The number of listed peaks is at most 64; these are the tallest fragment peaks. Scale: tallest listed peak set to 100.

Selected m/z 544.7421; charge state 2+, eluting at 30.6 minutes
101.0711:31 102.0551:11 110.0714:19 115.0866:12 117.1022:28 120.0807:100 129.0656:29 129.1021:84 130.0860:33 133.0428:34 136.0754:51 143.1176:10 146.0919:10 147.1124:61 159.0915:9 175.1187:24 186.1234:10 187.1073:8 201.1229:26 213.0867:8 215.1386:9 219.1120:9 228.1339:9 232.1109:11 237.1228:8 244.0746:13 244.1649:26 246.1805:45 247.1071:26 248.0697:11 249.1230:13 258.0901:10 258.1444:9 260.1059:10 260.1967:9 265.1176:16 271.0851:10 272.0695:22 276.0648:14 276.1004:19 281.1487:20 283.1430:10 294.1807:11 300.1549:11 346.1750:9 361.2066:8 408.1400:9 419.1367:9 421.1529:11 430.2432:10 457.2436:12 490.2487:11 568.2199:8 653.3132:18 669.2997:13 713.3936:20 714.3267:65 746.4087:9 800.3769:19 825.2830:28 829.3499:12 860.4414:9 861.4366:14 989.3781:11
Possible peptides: {"QC[Carbamidomethyl]FYEDVK": "firm, 99%"}
Elemental formula: C48H69N11O16S
Calculated mass: 1087.4644 Da
Order taken from the database: Q1-C2
Peak assignments:
147.1124 y1
246.1805 y2
361.2066 y3
490.2487 y4
653.3132 y5
800.3769 y6
129.1021 y1-H2O
130.0860 y1-NH3
271.0851 b2-H2O
272.0695 b2-NH3
419.1367 b3-NH3
825.2830 b6-H2O
101.0711 a1
408.1400 int(YED)
102.0551 imm(E)
120.0807 imm(F)
133.0428 imm(C(cam))
136.0754 imm(Y)

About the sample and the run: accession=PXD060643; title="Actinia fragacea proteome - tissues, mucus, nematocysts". Origin (species): Actinia fragacea. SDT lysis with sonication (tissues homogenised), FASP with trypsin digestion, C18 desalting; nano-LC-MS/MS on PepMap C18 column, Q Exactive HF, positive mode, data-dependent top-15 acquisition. Sample details: material: nematocysts; extract: SDT buffer protein extract, trypsin digest. The digestion used trypsin. What were the spectra measured on? Q Exactive HF.